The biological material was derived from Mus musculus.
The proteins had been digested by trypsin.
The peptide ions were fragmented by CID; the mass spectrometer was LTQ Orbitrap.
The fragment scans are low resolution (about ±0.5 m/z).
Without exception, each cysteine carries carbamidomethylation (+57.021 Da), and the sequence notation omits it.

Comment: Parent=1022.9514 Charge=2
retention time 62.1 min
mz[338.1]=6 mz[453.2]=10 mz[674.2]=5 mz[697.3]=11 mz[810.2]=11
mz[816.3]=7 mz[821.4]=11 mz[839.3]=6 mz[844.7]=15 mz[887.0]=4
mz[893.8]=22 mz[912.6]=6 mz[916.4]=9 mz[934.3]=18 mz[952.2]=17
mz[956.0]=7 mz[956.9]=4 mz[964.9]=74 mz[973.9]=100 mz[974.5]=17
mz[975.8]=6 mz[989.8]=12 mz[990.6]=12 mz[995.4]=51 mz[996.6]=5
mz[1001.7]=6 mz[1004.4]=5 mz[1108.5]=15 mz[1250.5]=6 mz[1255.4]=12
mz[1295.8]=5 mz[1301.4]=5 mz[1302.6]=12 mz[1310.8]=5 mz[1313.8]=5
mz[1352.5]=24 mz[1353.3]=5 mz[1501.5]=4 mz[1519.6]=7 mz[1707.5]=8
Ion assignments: y(2) at 338.1, y(3) at 453.2, y(5) at 697.3, y(6) at 810.2, y(14)-H3PO4^2 at 816.3, b(8)-H3PO4 at 839.3, y(15)-H3PO4^2 at 844.7, y(15)^2 at 893.8, parent-H3PO4^2 at 973.9, y(8) at 995.4, y(9) at 1108.5, b(12)-H3PO4 at 1250.5, y(10) at 1255.4, y(11) at 1352.5, y(11) iso1 at 1353.3, y(12)-H2O at 1501.5, y(12) at 1519.6, b(15) at 1707.5
Peptide matches:
1. EEGPLS[Phospho]PFLGQLDEDYR | high
Molecular formula: C87H130N21O34P; Calculated mass: 2043.8827 Da; Precursor error: +2.7 ppm; Matched intensity: 56%; Cleavages seen: 10 of 16; Protein: Zinc finger protein 318 (Znf318, Q99PP2); Taxon: Mus musculus; Measured neutral mass: 2043.888 Da; Order taken from the database: G3-L5, G10-Q11, D13-E14, Y16-R17